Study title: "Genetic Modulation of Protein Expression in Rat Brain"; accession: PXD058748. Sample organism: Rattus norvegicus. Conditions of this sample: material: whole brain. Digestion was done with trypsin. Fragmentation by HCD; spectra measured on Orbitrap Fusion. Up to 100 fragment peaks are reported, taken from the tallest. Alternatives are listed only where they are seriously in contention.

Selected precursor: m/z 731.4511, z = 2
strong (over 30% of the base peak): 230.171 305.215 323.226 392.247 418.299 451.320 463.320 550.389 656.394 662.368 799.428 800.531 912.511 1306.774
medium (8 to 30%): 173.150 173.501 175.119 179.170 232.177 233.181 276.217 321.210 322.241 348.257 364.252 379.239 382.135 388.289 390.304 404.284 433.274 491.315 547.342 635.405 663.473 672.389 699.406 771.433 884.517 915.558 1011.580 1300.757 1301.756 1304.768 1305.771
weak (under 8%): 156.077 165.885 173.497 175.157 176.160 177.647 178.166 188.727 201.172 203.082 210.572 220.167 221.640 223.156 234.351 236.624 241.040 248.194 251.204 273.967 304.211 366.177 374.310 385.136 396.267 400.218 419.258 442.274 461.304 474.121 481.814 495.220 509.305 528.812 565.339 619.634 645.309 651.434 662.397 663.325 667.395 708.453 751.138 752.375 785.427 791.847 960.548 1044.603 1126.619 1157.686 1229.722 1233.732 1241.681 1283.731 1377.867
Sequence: (tmtpro)-IEDHIVK(tmtpro)
Confidence: very high
Not ruled out: none in contention
PTMs: a TMTpro tag on the N-terminus and a TMTpro tag on K7
Formula: C54[13C]14H114N12[15N]4O18
Calculated monoisotopic mass: 1460.8848 Da
Bond coverage: 6 of 6
Taxon: Rattus norvegicus
Neutral mass: 1460.888 Da
Order taken from the database: none
Fragment matches:
whole tag 305.215
DHI internal 366.177
EDH internal 382.135
a1 390.304
b4^2 400.218
b1 418.299
y1 451.320
EDHI internal 495.220
b2 547.342
y2 550.389
b3 662.368
y3 663.473
a4 771.433
b4 799.428
y4 800.531
a5 884.517
b5 912.511
y5 915.558
b6 1011.580
y6 1044.603